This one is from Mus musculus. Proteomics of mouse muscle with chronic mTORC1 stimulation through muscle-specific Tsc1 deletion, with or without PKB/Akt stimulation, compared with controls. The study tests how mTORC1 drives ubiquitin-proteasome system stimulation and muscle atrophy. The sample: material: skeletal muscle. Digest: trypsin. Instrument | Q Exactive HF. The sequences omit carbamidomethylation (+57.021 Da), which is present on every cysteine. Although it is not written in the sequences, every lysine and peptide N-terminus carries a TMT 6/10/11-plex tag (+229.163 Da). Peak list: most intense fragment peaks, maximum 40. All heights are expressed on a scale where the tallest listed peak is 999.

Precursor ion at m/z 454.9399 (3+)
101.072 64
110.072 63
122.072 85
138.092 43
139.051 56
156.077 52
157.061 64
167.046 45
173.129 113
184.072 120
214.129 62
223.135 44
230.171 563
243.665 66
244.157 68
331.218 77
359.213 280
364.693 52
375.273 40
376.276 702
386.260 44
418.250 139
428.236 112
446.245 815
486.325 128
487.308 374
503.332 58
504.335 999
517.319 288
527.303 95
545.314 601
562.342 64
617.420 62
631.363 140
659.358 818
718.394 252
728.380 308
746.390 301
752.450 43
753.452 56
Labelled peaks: 376.276: y1, 504.335: y2, 617.420: y3, 359.213: b1, 446.245: b2, 545.314: b3, 659.358: b4, 746.390: b5, 486.325: y2-H2O, 487.308: y2-NH3, 244.157: y2-NH3^2+, 428.236: b2-H2O, 527.303: b3-H2O, 728.380: b5-H2O, 331.218: a1, 418.250: a2, 517.319: a3, 631.363: a4, 718.394: a5, 101.072: immonium Q, 230.171: intact tag
Interpretation: ESVNSIQK
Posterior probability: 99%
Modifications: only the fixed ones | Error: +4.3 ppm | Explained intensity: 86% | Species: Mus musculus